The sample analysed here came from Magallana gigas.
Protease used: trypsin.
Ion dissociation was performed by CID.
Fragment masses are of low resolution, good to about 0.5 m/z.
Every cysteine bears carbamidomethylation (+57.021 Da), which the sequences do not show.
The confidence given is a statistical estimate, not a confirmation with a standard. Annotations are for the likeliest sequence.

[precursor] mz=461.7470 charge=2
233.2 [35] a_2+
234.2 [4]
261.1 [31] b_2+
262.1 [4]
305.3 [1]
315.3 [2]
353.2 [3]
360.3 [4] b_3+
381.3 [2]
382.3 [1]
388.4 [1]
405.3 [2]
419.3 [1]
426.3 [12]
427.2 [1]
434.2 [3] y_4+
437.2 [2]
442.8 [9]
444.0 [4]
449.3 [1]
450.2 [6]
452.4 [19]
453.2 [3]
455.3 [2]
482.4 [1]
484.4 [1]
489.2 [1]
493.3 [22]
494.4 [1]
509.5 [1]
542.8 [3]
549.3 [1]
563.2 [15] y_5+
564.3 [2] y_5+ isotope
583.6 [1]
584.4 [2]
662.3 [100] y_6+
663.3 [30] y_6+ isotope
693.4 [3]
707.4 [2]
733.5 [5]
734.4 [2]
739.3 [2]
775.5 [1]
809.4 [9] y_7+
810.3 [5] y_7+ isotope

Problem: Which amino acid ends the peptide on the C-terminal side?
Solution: Lysine [K].

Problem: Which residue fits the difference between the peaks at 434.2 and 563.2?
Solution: It works out to 129.0, which fits glutamate (E) (residue mass 129.0).

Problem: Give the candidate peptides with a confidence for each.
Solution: {"IFVEEGTK": "almost certain, 99%"}

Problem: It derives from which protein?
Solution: Acetyltransferase component of pyruvate dehydrogenase complex (A0A8W8MV80), residues 163 to 170; the same sequence is also encoded elsewhere (other genes: 2).